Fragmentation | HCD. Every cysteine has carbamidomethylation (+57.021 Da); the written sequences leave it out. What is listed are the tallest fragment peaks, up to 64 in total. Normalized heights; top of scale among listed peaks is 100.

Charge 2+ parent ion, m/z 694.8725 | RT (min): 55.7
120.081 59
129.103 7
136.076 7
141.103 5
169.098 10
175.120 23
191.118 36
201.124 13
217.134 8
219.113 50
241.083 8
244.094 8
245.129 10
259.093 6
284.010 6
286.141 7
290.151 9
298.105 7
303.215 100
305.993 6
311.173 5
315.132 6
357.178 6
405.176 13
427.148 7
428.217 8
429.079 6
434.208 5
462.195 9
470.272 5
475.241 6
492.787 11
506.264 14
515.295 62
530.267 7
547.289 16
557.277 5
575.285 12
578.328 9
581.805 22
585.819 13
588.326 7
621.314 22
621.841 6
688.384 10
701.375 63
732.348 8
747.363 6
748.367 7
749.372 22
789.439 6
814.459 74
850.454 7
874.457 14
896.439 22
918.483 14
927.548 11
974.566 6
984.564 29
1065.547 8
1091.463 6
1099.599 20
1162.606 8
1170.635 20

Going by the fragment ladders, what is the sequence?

For precursor m/z 694.8725 and charge 2+: neutral mass 1387.730 Da.

y series, C-terminal end first, starting from the mass of water plus a proton (19.018):
y1 175.120: +156.102 = R
y2 303.215: +128.095 = K
y4 515.295: +212.080 = possibly D + P
y5 701.375: +186.080 = W
y6 814.459: +113.084 = L/I
y7 927.548: +113.089 = L/I
y8 984.564: +57.016 = G
y9 1099.599: +115.035 = D
y10 1170.635: +71.036 = A
Remainder from the last y ion to MH+: 218.10 = possibly A + F

Reading the b ions from the N-terminus, with a proton (1.007) as the start:
b2 219.113: +218.106 = possibly A + F
b3 290.151: +71.038 = A
b4 405.176: +115.025 = D
b5 462.195: +57.019 = G
b6 575.285: +113.090 = L/I

What the steps support is <gap 218.106>ADGLLW<gap 212.080>KR; they leave the rest open. Any L could be I.

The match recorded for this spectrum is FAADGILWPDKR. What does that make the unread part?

- FA: calculated 218.106, observed 218.106
- PD: calculated 212.080, observed 212.080
Calculated mass 1387.725 Da; observed 1387.730 Da.

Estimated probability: 0.99
Interpreted peaks:
175.120: y1
303.215: y2
515.295: y4
701.375: y5
814.459: y6
927.548: y7
984.564: y8
492.787: y8(2+)
1099.599: y9
1170.635: y10
585.819: y10(2+)
219.113: b2
290.151: b3
405.176: b4
462.195: b5
575.285: b6
557.277: b6-H2O
191.118: a2
434.208: a5
547.289: a6
244.094: internal-ADG
286.141: internal-DGI
315.132: internal-AADG
357.178: internal-ADGI
120.081: Imm-F